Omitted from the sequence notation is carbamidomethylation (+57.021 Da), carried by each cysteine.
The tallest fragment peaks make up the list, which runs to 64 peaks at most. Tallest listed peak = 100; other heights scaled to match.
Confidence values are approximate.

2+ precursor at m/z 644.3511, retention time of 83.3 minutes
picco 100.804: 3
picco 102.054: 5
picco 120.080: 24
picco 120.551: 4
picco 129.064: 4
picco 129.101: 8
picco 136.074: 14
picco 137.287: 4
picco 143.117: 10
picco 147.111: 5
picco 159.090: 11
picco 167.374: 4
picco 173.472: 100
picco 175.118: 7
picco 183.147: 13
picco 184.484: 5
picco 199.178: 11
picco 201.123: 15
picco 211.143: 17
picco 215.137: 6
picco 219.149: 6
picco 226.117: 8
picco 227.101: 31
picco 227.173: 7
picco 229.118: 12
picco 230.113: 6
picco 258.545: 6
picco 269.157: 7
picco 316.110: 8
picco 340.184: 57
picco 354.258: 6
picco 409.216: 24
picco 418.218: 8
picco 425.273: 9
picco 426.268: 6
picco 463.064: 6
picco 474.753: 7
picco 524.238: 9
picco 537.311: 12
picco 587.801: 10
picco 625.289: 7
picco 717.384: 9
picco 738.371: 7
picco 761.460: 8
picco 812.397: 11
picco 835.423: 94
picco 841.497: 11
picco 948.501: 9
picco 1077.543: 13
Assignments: y1 at 175.118 | y3 at 409.216 | y4 at 524.238 | y5 at 625.289 | y6 at 738.371 | y7 at 835.423 | y7^2+ at 418.218 | y8 at 948.501 | y8^2+ at 474.753 | y9 at 1077.543 | y10^2+ at 587.801 | b2 at 211.143 | b3 at 340.184 | a2 at 183.147 | internal IT at 215.137 | internal PE at 227.101 | internal LPIT at 425.273 | imm. E at 102.054 | imm. F at 120.080
Suggested sequence: LPELPITN(+0.98)FSR [very high]
Elemental formula: C59H94N14O18 | Theoretical neutral mass: 1286.6871 Da | Mass error: +0.5 ppm | Matched intensity: 52% | Bonds covered: 9 of 10 | Precursor neutral mass: 1286.688 Da | Order taken from the database: F9-S10

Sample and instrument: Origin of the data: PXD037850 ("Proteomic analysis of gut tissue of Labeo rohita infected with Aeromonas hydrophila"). Sample species: Labeo rohita. Conditions of this sample: material: intestine tissue; treatment: vehicle (PBS injection); time: 48 hours post infection. Proteolysis: trypsin. For these measurements the instrument was Orbitrap Fusion and fragmentation was done by HCD.